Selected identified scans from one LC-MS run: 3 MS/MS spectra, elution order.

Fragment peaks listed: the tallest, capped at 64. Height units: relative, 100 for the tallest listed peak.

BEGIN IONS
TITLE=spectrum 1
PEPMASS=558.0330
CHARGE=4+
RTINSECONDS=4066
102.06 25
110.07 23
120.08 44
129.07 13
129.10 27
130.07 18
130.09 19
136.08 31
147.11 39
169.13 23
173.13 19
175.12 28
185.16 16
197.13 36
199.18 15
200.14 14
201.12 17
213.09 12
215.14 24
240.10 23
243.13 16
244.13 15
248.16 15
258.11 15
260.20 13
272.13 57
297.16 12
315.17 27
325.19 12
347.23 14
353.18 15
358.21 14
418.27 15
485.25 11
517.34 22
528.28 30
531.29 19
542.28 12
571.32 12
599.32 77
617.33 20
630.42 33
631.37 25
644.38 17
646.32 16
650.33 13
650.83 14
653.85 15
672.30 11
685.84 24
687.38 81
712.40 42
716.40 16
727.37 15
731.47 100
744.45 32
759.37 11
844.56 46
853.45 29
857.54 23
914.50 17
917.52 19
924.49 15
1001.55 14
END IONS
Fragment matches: 599.32 = b5+, 712.40 = b6+, 528.28 = b4+, 853.45 = y7+, 175.12 = y1+, 102.06 = imm. E, 685.84 = y12++, 110.07 = imm. H, 617.33 = y5+, 716.40 = y6+, 924.49 = y8+, 653.85 = y12-CH4SO++, 727.37 = y13-CH4SO++, 650.83 = y11++ M+1, 650.33 = y11++, 759.37 = y13++
Candidate sequences:
  RLEEALM(+15.99)ADM(+15.99)LAHVEELAR (0.99)
Probable co-eluting peptide: GDVLTIVAVTK [z=2] - 147.11 = y1+, 248.16 = y2+, 272.13 = b3+, 347.23 = y3+, 418.27 = y4+, 517.34 = y5+, 630.42 = y6+, 731.47 = y7+, 844.56 = y8+

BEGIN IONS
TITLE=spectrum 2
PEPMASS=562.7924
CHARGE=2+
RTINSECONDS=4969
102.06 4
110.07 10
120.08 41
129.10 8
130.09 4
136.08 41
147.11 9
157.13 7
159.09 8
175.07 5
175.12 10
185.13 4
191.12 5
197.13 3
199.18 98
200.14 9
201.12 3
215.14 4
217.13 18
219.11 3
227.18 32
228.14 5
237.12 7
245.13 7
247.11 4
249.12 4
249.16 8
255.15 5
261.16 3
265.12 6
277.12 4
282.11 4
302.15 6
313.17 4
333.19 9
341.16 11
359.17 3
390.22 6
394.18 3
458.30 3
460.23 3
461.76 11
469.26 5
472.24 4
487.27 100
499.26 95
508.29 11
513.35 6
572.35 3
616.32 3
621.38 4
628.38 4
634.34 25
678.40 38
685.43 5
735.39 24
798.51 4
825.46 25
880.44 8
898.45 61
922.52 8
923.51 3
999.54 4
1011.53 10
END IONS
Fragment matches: 120.08 = imm. F, 678.40 = y6+, 825.46 = y7+, 461.76 = y8++, 508.29 = y4+, 175.12 = y1+, 922.52 = y8+, 175.07 = a2+, 621.38 = y5+, 282.11 = b3-H2O+
Candidate sequences:
  DSPFGLSFVR (0.90)

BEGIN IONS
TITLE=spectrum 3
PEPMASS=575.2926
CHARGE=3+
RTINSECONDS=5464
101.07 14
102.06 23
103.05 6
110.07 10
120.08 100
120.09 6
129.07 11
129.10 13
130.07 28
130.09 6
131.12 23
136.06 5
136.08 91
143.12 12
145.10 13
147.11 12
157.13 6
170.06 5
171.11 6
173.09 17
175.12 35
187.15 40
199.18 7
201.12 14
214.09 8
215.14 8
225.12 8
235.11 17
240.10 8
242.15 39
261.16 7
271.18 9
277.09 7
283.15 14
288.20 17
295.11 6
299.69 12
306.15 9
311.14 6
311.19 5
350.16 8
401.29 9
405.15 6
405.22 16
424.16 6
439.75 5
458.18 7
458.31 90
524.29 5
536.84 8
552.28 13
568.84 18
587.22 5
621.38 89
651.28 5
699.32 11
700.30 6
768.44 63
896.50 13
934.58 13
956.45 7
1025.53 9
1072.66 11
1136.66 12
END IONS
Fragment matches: 120.08 = imm. F, 136.08 = imm. Y, 458.31 = y4+, 621.38 = y5+, 768.44 = y6+, 242.15 = b2+, 175.12 = y1+, 102.06 = imm. E, 288.20 = y2+, 405.22 = b3+, 283.15 = int. YF-CO, 101.07 = imm. Q, 552.28 = b4+, 896.50 = y7+, 143.12 = int. GI-CO, 699.32 = b5+, 271.18 = y2-NH3+, 401.29 = y3+, 225.12 = b2-NH3+, 277.09 = int. M(+15.99)E, 458.18 = int. YFM(+15.99), 405.15 = int. M(+15.99)EQ, 171.11 = int. GI, 311.14 = int. YF, 295.11 = int. FM(+15.99), 311.19 = y5++, 524.29 = a4+, 587.22 = int. YFM(+15.99)E
Candidate sequences:
  LQYFM(+15.99)EQFYGIIR (0.99)

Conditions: Species: Homo sapiens. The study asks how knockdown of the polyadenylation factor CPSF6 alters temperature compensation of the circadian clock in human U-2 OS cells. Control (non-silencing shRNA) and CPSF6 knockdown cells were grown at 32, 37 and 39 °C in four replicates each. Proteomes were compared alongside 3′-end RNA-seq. Experimental condition: strain: U-2 OS; material: cells. The protease here was trypsin. The instrument was Q Exactive HF, and the fragmentation method was HCD.